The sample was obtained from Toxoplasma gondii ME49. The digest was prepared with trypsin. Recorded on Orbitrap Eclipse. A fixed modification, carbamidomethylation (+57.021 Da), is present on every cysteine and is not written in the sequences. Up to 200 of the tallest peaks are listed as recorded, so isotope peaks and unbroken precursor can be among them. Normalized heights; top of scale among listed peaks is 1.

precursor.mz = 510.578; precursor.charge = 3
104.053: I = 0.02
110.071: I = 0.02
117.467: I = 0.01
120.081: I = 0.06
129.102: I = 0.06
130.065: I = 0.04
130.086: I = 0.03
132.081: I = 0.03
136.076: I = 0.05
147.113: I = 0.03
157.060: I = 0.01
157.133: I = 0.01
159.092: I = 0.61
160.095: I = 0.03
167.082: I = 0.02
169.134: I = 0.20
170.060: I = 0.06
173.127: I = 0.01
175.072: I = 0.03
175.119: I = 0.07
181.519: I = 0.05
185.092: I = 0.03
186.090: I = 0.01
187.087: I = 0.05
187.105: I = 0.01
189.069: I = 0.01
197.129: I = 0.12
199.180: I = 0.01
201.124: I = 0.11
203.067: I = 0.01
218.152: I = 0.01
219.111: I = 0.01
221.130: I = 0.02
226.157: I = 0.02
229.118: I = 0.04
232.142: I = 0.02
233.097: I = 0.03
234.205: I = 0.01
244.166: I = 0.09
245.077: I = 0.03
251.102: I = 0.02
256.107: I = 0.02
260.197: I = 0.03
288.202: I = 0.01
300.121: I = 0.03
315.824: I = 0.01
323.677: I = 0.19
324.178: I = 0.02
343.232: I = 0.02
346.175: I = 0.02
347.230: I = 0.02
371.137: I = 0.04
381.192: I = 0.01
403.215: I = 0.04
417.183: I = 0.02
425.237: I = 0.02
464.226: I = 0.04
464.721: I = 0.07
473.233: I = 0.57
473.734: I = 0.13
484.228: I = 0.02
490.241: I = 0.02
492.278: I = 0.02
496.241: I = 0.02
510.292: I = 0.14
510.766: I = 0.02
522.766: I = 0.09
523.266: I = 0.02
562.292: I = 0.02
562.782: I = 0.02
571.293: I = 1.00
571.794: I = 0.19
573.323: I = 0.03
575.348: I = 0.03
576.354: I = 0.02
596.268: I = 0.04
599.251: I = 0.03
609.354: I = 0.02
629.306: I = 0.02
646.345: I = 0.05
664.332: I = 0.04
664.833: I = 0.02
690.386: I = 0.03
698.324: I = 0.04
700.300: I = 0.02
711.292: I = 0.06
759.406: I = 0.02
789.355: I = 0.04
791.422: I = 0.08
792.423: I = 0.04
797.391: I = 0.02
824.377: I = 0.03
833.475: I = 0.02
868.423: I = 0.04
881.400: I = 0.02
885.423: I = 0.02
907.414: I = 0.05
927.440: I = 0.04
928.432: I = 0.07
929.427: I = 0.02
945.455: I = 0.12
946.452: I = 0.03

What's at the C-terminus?
That is arginine (R).

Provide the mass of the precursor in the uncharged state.
(m/z − 1.00728) × 3 = 1528.712 Da.

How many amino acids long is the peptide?
Length: 13 residues.

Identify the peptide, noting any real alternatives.
DSWPVPSDSRPMR, probability 0.99

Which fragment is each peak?
y1 175.12 | y3 403.22 | y5 646.35 | y5++ 323.68 | y6++ 381.19 | y8 945.46 | y8++ 473.23 | y9++ 522.77 | y10++ 571.29 | y11++ 664.33 | b2 203.07 | y8-H2O 927.44 | y8-NH3 928.43 | y8-H2O++ 464.23 | y8-NH3++ 464.72 | y10-H2O++ 562.29 | y10-NH3++ 562.78 | b3-H2O 371.14 | a2 175.07 | int(PS-H2O) 167.08 | int(PV-CO) 169.13 | int(PS) 185.09 | int(PV) 197.13 | int(PSD) 300.12 | int(PVPSD) 496.24 | imm M 104.05 | imm W 159.09 | imm W M+1 160.10 | y5++ M+1 324.18 | y8++ M+1 473.73 | y9++ M+1 523.27 | y10++ M+1 571.79 | y11++ M+1 664.83 | y8-NH3 M+1 929.43 | y8 M+1 946.45

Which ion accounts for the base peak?
The ion at m/z 571.293 is y10++, corresponding to the last 10 residues (PVPSDSRPMR), charge 2+.

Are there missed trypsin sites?
None present.

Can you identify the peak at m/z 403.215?
m/z 403.215 is y3: the last 3 residues (PMR), charge 1+.